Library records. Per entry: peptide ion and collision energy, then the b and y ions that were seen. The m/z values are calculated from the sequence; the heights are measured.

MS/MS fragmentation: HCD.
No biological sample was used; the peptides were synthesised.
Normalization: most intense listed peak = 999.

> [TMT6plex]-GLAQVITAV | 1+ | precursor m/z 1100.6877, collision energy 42
287.192 450 b1+
400.276 609 b2+
471.313 749 b3+
599.371 999 b4+
698.440 170 b5+
811.524 30 b6+

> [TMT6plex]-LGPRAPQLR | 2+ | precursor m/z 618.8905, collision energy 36
175.119 999 y1+
288.203 80 y2+
327.218 20 b4++
343.254 170 b1+
400.276 130 b2+
419.256 30 y7++
447.767 50 y8++
475.293 50 b7++
513.314 60 y4+
531.835 120 b8++
584.352 70 y5+
653.430 30 b4+
724.467 30 b5+
894.527 40 y8+
949.578 60 b7+
1062.662 310 b8+

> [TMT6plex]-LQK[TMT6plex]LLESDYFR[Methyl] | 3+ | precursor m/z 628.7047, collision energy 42
189.135 989 y1+
336.203 80 y2+
343.254 420 b1+
414.789 280 b3++
471.331 390 b4++
499.266 839 y3+
527.873 190 b5++
592.394 200 b6++
635.910 90 b7++
693.424 999 b8++
701.325 200 y5+
707.401 80 y9++
771.430 110 y10++
774.956 60 b9++
830.368 160 y6+
943.452 140 y7+
1056.536 110 y8+

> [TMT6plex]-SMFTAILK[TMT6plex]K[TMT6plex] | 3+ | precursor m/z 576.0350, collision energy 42
317.202 300 b1+
367.270 50 y2++
376.276 999 y1+
423.812 90 y3++
448.243 270 b2+
480.355 60 y4++
515.873 60 y5++
566.397 150 y6++
595.311 250 b3+
639.931 140 y7++
675.915 100 b8++
696.359 260 b4+
705.451 120 y8++
733.534 170 y2+
767.396 370 b5+
846.618 170 y3+
880.480 250 b6+
959.702 90 y4+
993.564 160 b7+
1030.739 80 y5+
1131.786 80 y6+

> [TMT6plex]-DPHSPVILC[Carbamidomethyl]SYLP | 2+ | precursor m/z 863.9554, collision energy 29
116.071 111 y1+
229.155 133 y2+
345.197 599 b1+
431.735 400 b6++
488.277 644 b7++
544.819 710 b8++
579.309 289 b3+
624.834 821 b9++
666.341 244 b4+
668.350 710 b10++
749.882 999 b11++
806.424 866 b12++
862.462 178 b6+
975.546 400 b7+
1088.630 244 b8+
1335.693 67 b10+

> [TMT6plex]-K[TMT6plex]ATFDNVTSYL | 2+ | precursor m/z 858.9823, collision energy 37
295.165 90 y2+
511.308 999 b5++
568.329 989 b6++
587.428 90 b1+
617.863 240 b7++
658.465 40 b2+
668.387 90 b8++
711.903 30 b9++
759.513 40 b3+
906.581 20 b4+
1021.608 100 b5+
1135.651 130 b6+
1234.720 20 b7+

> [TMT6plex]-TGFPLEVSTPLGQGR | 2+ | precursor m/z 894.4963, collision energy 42
175.119 280 y1+
232.140 120 y2+
331.218 470 b1+
360.199 50 y3+
388.239 999 b2+
408.222 20 y8++
417.220 170 y4+
530.305 30 y5+
535.308 849 b3+
627.357 320 y6+
632.361 70 b4+
728.405 50 y7+
729.391 20 y14++
745.445 180 b5+
815.437 130 y8+
874.487 300 b6+
914.505 190 y9+
973.556 70 b7+
1043.548 80 y10+
1060.588 40 b8+
1156.632 50 y11+
1161.635 20 b9+
1253.685 220 y12+
1400.753 10 y13+
1457.775 50 y14+

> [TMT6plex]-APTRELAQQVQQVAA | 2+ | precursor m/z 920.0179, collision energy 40
161.092 70 y2+
301.207 360 b1+
484.790 50 b7++
499.308 20 b3+
548.819 270 b8++
612.849 999 b9++
655.409 30 b4+
662.383 370 b10++
726.412 539 b11++
784.451 40 b5+
790.441 200 b12++
839.976 10 b13++
897.536 30 b6+
968.573 70 b7+
1096.631 140 b8+
1224.690 120 b9+
1323.758 60 b10+
1451.817 50 b11+
1538.828 20 y14+

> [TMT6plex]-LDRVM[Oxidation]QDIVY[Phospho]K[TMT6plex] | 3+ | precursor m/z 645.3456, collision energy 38
307.695 579 b3++
357.229 110 b4++
359.691 390 y3++
376.276 869 y1+
416.233 100 y4++
430.747 90 b5++
458.281 549 b2+
494.776 70 b6++
552.289 999 b7++
608.831 170 b8++
614.382 110 b3+
619.305 819 y2+
658.366 130 b9++
713.451 50 b4+
718.374 739 y3+
738.878 50 y9++
779.881 40 b10++
831.458 719 y4+
860.486 20 b5+
946.485 120 y5+
1103.572 40 b7+

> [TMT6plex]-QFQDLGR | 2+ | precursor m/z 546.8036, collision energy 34
175.119 500 y1+
232.140 70 y2+
345.224 999 y3+
358.229 330 b1+
460.251 40 y4+
505.297 180 b2+
588.310 40 y5+
633.356 120 b3+
735.378 150 y6+
748.383 829 b4+
861.467 70 b5+
918.488 120 b6+

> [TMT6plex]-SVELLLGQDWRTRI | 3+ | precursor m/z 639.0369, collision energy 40
132.102 20 y1+
288.203 50 y2+
317.202 130 b1+
366.219 689 y5++
389.251 90 y3+
416.271 160 b2+
516.273 80 y8++
545.313 869 b3+
572.815 40 y9++
629.357 110 y10++
658.397 999 b4+
685.899 70 y11++
731.431 90 y5+
750.420 20 y12++
763.930 30 b11++
771.481 569 b5+
799.954 30 y13++
814.454 60 b12++
884.565 90 b6+
941.587 40 b7+
1031.538 40 y8+
1184.672 80 b9+